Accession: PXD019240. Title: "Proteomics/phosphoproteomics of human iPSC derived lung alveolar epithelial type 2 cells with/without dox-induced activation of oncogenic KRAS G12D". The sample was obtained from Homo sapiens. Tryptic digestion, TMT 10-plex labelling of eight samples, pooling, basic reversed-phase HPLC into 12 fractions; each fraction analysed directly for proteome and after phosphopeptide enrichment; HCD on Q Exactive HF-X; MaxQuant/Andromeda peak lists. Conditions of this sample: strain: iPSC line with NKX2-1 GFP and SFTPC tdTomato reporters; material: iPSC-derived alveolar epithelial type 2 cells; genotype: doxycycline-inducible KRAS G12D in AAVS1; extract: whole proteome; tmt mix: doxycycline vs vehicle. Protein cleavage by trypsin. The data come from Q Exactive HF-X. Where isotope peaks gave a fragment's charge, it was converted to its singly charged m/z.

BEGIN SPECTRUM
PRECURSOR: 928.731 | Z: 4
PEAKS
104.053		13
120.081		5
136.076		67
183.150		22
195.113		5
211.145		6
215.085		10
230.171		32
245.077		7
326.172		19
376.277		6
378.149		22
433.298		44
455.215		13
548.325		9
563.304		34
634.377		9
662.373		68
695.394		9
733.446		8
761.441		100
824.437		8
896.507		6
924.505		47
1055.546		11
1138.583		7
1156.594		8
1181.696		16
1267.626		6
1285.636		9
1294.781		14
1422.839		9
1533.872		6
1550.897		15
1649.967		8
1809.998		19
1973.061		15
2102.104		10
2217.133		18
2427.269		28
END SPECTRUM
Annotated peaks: y1 +K[+229.1629] = 376.277 | y2 +G = 433.298 | y3 +D = 548.325 | y4 +F = 695.394 | y5 +E = 824.437 | y6 +K[+229.1629] = 1181.696 | y7 +L = 1294.781 | y8 +Q = 1422.839 | y9 +Q = 1550.897 | y10 +V = 1649.967 | y11 +C[+57.0215] = 1809.998 | y12 +Y = 1973.061 | y13 +E = 2102.104 | y14 +D = 2217.133 | y16 +PI = 2427.269 | b3 +[+229.1629]-GFE = 563.304 | b4 +V = 662.373 | b5 +V = 761.441 | b6 +Y = 924.505 | b7 +M = 1055.546 | b8 +T = 1156.594 | b9 +E = 1285.636 | y9-NH3 = 1533.872 | b8-H2O = 1138.583 | b9-H2O = 1267.626 | a4 = 634.377 | a5 = 733.446 | a6 = 896.507 | internal-PI-CO = 183.150 | internal-PI = 211.145 | internal-DE = 245.077 | internal-PID = 326.172 | internal-EPID = 455.215 | imm M = 104.053 | imm F = 120.081 | imm Y = 136.076 | cleaved tag = 230.171
Matches: {"[+229.1629]-GFEVVYMTEPIDEYC[+57.0215]VQQLK[+229.1629]EFDGK[+229.1629]": "99%"}
PTMs: a TMT 6/10/11-plex tag on the N-terminus, carbamidomethylation on C15, a TMT 6/10/11-plex tag on K20 and a TMT 6/10/11-plex tag on K25
Formula: C160[13C]12H262N33[15N]3O50S2
Calculated monoisotopic mass: 3710.8821 Da
Matched intensity: 95%
Cleavages seen: 21 of 24
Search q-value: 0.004